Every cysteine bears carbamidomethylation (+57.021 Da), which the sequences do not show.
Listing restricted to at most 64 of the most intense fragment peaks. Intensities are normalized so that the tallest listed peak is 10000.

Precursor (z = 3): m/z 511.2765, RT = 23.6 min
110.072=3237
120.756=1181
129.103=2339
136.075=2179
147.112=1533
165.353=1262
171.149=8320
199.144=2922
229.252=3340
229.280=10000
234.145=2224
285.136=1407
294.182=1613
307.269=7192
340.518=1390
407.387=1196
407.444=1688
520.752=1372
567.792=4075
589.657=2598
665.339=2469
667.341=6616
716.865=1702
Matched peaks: a2 171.149, y11²⁺ 667.341, y9²⁺ 567.792, imm(H) 110.072, b2 199.144, y1-H2O 129.103, y2 294.182, y1 147.112, int HF 285.136
Proposed sequence: VVAQPRPDHTHFK
Reliability: probable
Competing matches: nothing close
Modified residues: none; Chemical formula: C69H106N22O18; Calculated monoisotopic mass: 1530.8055 Da; Precursor mass error: +1.4 ppm; Share of listed intensity explained: 45%; Cleavages seen: 4 of 12; Measured neutral mass: 1530.808 Da

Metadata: The sample was sourced from Ixodes ricinus. The study asks whether mouse blood proteins taken up by Ixodes ricinus larvae persist through moulting into nymphs and during later starvation, which is relevant to alpha-Gal sensitisation by ticks. Larvae were fed on mice and moulted into nymphs, and pooled nymphs were analysed at 0, 10 and 20 weeks of starvation. Unfed larvae served as the negative control. Peptides were produced with trypsin as the protease. Fragmentation: HCD; instrument: Q Exactive HF.